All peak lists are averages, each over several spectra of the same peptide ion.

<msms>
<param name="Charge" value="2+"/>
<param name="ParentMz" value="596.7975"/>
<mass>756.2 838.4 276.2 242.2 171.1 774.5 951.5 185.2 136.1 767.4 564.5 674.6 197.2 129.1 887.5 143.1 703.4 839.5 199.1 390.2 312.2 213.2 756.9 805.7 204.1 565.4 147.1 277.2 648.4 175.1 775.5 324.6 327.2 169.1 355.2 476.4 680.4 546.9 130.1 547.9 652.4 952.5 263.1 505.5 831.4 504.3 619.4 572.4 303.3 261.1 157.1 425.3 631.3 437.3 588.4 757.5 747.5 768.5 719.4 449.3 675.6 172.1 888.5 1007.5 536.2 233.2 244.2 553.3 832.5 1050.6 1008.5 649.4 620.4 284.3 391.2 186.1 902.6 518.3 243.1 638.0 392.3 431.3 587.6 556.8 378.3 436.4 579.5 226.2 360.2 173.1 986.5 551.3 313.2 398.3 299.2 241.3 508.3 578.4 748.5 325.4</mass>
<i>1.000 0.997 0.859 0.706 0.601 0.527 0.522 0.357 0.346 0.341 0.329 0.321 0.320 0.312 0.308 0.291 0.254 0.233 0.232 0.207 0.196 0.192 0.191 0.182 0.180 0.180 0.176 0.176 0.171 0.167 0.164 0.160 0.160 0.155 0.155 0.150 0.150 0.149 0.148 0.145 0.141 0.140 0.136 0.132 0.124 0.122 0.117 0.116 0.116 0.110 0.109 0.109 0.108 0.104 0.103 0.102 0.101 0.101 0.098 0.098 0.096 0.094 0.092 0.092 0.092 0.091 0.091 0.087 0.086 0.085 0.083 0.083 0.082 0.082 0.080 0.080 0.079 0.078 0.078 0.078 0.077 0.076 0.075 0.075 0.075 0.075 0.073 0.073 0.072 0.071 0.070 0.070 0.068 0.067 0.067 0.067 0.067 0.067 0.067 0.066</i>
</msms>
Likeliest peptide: AAVLADM[Oxidation]DSVGK
Estimated probability: 99%
PTMs: oxidation on M7; Elemental formula: C49H85N13O19S; Monoisotopic mass: 1191.5805 Da; Share of listed intensity explained: 28%
Identified fragments: y1-H2O at 129.1; b2 at 143.1; y1 at 147.1; y2 at 204.1; b3 at 242.2; y3 at 303.3; a4 at 327.2; b4 at 355.2; y4 at 390.2; a5 at 398.3; y9 2+ at 476.4; y6 at 652.4; y7 at 767.4; y7 13C at 768.5; y8 at 838.4; y8 13C at 839.5; y9 at 951.5; y9 13C at 952.5; y10 at 1050.6

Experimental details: Material from Zea mays was analysed. The spectra were recorded with HCD fragmentation. The fragment scans are low resolution (about ±0.5 m/z).